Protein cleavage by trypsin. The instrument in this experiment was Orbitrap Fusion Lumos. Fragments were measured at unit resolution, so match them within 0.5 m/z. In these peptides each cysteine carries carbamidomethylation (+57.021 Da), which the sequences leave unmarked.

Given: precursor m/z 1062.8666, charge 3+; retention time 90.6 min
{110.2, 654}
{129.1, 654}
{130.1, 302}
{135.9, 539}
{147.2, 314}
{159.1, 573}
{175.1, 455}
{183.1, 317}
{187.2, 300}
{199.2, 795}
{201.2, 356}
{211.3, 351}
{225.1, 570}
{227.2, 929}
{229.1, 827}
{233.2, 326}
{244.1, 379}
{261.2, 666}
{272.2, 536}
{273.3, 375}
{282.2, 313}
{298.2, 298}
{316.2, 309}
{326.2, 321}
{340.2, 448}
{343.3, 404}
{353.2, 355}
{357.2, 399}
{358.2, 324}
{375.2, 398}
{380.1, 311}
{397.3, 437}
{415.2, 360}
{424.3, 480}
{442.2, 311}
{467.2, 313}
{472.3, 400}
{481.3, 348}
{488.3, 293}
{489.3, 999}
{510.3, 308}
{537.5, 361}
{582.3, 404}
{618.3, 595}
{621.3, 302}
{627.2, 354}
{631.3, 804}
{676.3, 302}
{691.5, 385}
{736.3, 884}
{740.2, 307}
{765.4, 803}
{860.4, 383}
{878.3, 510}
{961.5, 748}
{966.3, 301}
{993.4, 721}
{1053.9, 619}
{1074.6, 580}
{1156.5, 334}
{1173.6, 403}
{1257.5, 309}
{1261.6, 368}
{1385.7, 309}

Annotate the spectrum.
110.2 → H immonium
129.1 → y1-H2O
135.9 → Y immonium
147.2 → y1
159.1 → W immonium
199.2 → a2
227.2 → b2
261.2 → y2
340.2 → b3
357.2 → y3-H2O
375.2 → y3
481.3 → b9²⁺
488.3 → y8-H2O²⁺
489.3 → y4
618.3 → y5
736.3 → b7
765.4 → y6
878.3 → y7
961.5 → b9
993.4 → y8
1074.6 → b10
1156.5 → y9
1173.6 → b11
1257.5 → y10

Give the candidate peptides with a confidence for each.
IIIATHSPQIVNNNWDITYDLFENNNK (99%)

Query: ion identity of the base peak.
Assignment for m/z 489.3: y4, i.e. the last 4 residues (NNNK), charge 1+.

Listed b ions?
b2, b3, b7, b9, b10 and b11.